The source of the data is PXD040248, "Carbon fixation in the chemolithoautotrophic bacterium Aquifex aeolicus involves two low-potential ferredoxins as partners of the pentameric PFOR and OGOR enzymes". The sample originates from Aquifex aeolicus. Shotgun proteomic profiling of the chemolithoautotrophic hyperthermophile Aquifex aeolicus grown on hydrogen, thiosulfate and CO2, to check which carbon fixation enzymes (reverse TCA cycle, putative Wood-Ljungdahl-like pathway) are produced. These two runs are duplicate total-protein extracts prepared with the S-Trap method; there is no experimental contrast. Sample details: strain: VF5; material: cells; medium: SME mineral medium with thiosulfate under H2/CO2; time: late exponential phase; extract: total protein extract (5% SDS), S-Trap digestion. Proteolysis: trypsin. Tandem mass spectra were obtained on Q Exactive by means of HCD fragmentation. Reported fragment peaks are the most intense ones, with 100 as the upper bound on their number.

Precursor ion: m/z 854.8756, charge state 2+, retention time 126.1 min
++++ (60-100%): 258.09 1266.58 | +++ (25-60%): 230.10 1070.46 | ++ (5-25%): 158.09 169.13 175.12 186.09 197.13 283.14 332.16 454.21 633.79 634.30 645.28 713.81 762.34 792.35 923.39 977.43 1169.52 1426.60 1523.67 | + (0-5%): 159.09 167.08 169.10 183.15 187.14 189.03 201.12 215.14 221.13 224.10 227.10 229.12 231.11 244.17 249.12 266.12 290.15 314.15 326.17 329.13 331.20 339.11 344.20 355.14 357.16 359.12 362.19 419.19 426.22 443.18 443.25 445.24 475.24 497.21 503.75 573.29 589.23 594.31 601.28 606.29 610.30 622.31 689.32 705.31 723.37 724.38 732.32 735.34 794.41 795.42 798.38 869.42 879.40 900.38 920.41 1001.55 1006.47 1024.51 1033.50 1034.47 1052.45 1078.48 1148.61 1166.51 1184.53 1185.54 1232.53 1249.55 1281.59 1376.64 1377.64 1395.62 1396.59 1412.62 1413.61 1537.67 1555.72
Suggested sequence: NAPC[+57.0215]PVFMFPEEDR 99%
Modified residues: carbamidomethylation on C4; Monoisotopic mass: 1707.7385 Da; Observed mass: 1707.737 Da; Residues whose order the peaks leave open: N1-A2, P5-V6, P10-E11
Interpreted peaks: y10 1266.58, internal-PC[+57.0215] 258.09, y8 1070.46, internal-PC[+57.0215]-CO 230.10, y5 645.28, y6 792.35, y7 923.39, y12 1523.67, a2 158.09, internal-PC[+57.0215]PV 454.21, y10^2+i 634.30, y12^2 762.34, y10^2 633.79, internal-PV-CO 169.13, y1 175.12, internal-PV 197.13, y11 1426.60, b3 283.14, b2 186.09, y11^2 713.81, internal-PVF 344.20, y2 290.15, internal-C[+57.0215]PV 357.16, internal-PVFM 475.24, y10-NH3 1249.55, internal-PC[+57.0215]PVF 601.28, internal-PVFMF 622.31, b4 443.18, y3 419.19, internal-PC[+57.0215]PVFM 732.32, internal-APC[+57.0215] 329.13, internal-PC[+57.0215]P 355.14, internal-PE 227.10, b8-NH3 900.38, internal-AP 169.10, b3-NH3 266.12, y8-H2O 1052.45